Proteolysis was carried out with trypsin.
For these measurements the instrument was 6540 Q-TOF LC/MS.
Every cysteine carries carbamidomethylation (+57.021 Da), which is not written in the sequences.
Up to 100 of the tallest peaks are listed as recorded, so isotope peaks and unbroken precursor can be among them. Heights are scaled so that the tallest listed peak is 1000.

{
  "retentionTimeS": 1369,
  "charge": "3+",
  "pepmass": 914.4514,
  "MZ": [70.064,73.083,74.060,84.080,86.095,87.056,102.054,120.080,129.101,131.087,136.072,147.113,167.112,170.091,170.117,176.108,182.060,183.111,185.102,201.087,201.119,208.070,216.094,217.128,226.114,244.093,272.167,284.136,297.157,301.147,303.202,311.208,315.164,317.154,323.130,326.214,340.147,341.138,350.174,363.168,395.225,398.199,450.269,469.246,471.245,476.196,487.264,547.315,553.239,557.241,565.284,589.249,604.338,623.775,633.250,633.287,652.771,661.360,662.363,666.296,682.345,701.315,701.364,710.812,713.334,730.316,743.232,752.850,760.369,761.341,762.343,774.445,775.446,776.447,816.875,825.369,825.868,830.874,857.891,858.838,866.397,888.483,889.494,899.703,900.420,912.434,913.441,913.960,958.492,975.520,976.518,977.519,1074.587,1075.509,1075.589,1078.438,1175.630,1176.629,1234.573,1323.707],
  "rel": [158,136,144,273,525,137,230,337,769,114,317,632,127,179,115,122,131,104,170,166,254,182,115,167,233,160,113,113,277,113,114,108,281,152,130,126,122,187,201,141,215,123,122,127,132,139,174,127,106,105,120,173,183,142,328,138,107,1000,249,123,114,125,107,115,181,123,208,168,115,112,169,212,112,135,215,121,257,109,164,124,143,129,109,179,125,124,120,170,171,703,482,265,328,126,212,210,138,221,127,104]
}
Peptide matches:
- ENSLKPQDYEGGTFTVSNLGGPFGVK: fairly confident, 90%
Modifications: none
Calculated mass: 2740.3344 Da
Precursor mass error: -0.7 ppm
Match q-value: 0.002
Order taken from the database: E1-N2, S3-D8, E10-F14, G24-V25
Peak labels: {"70.064": "imm(P)", "74.060": "y1++", "84.080": "imm(K-NH3)", "86.095": "imm(L/I)", "87.056": "imm(N)", "102.054": "a1+", "120.080": "imm(F)", "129.101": "y1-H2O+", "136.072": "imm(Y)", "147.113": "y1+", "216.094": "a2+", "217.128": "y4-NH3++", "244.093": "b2+", "301.147": "int. VSN", "303.202": "y3+", "315.164": "int. NSL", "450.269": "y4+", "547.315": "y5+", "604.338": "y6+", "633.250": "int. PQDYE", "661.360": "y7+", "662.363": "y7+ 13C", "701.315": "b13-H2O++", "774.445": "y8+", "775.446": "y8+ 13C", "825.369": "b15-H2O++", "825.868": "b15-NH3++", "888.483": "y9+", "889.494": "y9+ 13C", "912.434": "b8+", "913.441": "b8+ 13C", "958.492": "y10-NH3+", "975.520": "y10+", "976.518": "y10+ 13C", "977.519": "y10+ 13C2", "1074.587": "y11+", "1075.509": "b9+", "1075.589": "y11+ 13C", "1175.630": "y12+"}